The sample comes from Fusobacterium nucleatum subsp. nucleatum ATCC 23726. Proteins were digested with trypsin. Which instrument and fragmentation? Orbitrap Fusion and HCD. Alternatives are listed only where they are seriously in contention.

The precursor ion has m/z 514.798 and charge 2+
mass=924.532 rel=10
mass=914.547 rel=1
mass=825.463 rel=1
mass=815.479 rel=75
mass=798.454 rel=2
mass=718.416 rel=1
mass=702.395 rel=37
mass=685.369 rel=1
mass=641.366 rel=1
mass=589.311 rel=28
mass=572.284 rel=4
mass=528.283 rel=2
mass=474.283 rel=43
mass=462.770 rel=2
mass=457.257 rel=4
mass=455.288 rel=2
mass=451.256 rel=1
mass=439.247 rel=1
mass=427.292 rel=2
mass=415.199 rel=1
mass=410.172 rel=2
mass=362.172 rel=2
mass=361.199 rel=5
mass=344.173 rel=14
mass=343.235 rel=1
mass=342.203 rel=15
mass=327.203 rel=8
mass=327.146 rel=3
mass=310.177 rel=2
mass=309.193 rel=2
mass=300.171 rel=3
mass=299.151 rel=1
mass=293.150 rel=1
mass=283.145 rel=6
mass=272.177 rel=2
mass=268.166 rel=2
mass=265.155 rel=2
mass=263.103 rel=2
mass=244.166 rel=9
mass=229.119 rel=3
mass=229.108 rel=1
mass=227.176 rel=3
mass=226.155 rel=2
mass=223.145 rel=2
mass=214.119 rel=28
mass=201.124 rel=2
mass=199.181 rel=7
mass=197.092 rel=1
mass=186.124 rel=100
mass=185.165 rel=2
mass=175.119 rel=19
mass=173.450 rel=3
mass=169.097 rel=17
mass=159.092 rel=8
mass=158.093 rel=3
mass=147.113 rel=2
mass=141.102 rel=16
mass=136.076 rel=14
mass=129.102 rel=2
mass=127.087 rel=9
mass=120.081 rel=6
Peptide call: NVLIDLWR, probability 99%
Elemental formula: C48H77N13O12
Calculated monoisotopic mass: 1027.5815 Da
Intensity explained: 77%
Bonds covered: 7 of 7
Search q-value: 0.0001
Protein: Threonine--tRNA ligase (thrS, Q8RFS6)
Position in protein: 256-263
Protein's organism: Fusobacterium nucleatum
Measured neutral mass: 1027.581 Da
Stretches of unproven order: none
Peak assignments:
- 175.119: y1
- 361.199: y2
- 474.283: y3
- 589.311: y4
- 702.395: y5
- 815.479: y6
- 914.547: y7
- 214.119: b2
- 327.203: b3
- 158.093: y1-NH3
- 344.173: y2-NH3
- 457.257: y3-NH3
- 572.284: y4-NH3
- 685.369: y5-NH3
- 798.454: y6-NH3
- 197.092: b2-NH3
- 309.193: b3-H2O
- 310.177: b3-NH3
- 186.124: a2
- 199.181: int LI-CO
- 201.124: int ID-CO
- 227.176: int LI
- 229.119: int ID
- 272.177: int LW-CO
- 300.171: int LW
- 342.203: int LID
- 415.199: int DLW
- 455.288: int LIDL
- 528.283: int IDLW
- 159.092: imm. W